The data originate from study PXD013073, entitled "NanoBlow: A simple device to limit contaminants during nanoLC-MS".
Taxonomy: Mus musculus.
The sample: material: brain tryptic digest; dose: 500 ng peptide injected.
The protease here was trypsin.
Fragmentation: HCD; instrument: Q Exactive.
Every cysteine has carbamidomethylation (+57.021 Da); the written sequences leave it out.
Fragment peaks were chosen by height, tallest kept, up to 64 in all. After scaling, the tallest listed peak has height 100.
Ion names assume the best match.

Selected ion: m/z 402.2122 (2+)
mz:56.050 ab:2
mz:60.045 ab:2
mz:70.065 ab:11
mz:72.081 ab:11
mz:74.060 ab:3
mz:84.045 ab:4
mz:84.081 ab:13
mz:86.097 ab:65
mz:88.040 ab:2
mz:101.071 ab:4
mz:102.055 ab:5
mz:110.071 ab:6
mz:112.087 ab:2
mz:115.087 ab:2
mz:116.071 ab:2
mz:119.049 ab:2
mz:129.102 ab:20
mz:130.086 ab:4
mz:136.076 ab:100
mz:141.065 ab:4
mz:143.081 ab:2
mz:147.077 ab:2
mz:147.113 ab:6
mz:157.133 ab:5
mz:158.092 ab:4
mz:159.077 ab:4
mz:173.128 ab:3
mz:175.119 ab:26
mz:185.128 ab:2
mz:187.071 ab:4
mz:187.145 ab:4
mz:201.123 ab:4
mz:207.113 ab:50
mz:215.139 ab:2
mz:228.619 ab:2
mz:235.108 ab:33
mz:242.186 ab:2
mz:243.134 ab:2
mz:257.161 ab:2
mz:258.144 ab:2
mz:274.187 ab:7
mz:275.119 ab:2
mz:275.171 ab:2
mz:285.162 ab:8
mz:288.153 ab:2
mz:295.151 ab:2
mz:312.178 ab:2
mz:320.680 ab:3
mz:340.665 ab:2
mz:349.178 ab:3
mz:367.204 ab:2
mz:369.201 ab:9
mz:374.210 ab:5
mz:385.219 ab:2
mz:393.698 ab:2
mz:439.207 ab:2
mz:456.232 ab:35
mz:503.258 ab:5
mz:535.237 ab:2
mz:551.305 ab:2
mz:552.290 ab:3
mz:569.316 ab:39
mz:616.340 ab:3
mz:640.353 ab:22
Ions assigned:
ion	m/z
y1	175.119
y2	312.178
y3	369.201
y4	456.232
y4 2+	228.619
y5	569.316
y5 2+	285.162
y6	640.353
y6 2+	320.680
b2	235.108
y1-NH3	158.092
y2-NH3	295.151
y4-NH3	439.207
y5-H2O	551.305
y5-NH3	552.290
a2	207.113
precursor-NH3 2+	393.698
internal AL-CO	157.133
internal LS-CO	173.128
internal AL	185.128
internal LS	201.123
internal LSG	258.144
imm. S	60.045
imm. L/I	86.097
imm. H	110.071
imm. R-NH3	112.087
imm. Y	136.076
Proposed peptide: YALSGHR [near certain, 99%]
Modifications: none | Theoretical neutral mass: 802.4086 Da | Intensity explained: 74% | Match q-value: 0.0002 | Order not fixed by the main ion series: none